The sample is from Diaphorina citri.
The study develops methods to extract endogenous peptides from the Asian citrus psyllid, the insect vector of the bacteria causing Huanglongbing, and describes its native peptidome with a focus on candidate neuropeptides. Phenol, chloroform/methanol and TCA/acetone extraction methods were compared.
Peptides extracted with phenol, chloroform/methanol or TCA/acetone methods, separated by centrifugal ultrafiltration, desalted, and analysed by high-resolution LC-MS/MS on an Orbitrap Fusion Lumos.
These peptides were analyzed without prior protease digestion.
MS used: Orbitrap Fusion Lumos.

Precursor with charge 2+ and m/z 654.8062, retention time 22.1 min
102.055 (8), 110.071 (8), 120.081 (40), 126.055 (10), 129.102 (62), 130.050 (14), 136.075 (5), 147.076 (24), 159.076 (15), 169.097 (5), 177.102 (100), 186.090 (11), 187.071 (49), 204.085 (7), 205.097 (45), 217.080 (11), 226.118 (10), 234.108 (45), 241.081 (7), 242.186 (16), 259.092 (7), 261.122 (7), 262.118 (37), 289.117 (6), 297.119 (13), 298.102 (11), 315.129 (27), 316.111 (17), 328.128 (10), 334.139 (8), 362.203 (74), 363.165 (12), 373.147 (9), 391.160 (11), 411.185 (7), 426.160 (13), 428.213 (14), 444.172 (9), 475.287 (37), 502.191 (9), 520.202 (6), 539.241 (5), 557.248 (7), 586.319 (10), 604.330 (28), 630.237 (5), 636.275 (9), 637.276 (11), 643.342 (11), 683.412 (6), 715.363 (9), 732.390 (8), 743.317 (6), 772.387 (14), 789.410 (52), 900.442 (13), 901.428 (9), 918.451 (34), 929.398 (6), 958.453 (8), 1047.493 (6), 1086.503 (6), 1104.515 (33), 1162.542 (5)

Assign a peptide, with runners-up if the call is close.
GFGEEGQELKSQ (0.99)

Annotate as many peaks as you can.
102.055 immonium E, 120.081 immonium F, 130.050 y1-NH3, 147.076 y1, 159.076 internal GE-CO, 177.102 a2, 187.071 internal GE, 205.097 b2, 217.080 y2-NH3, 234.108 y2, 241.081 internal EE-H2O, 242.186 internal LK, 259.092 internal EE, 262.118 b3, 297.119 internal EGQ-H2O, 298.102 internal GEE-H2O, 315.129 internal EGQ, 316.111 internal GEE, 334.139 internal FGE, 362.203 y3, 363.165 a4, 373.147 b4-H2O, 391.160 b4, 428.213 internal GQEL, 444.172 internal EEGQ, 475.287 y4, 502.191 b5-H2O, 520.202 b5, 586.319 y5-H2O, 604.330 y5, 715.363 y6-NH3, 732.390 y6, 772.387 y7-NH3, 789.410 y7, 900.442 y8-H2O, 901.428 y8-NH3, 918.451 y8, 929.398 b9-H2O, 1047.493 y9, 1086.503 y10-H2O, 1104.515 y10, 1162.542 b11

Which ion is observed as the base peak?
m/z 177.102, ion a2, the first 2 residues (GF), charge 1+, minus CO.

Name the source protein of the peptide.
Calpain-A isoform X1 (LOC103508959, A0A1S3D0P2), residues 2 to 13.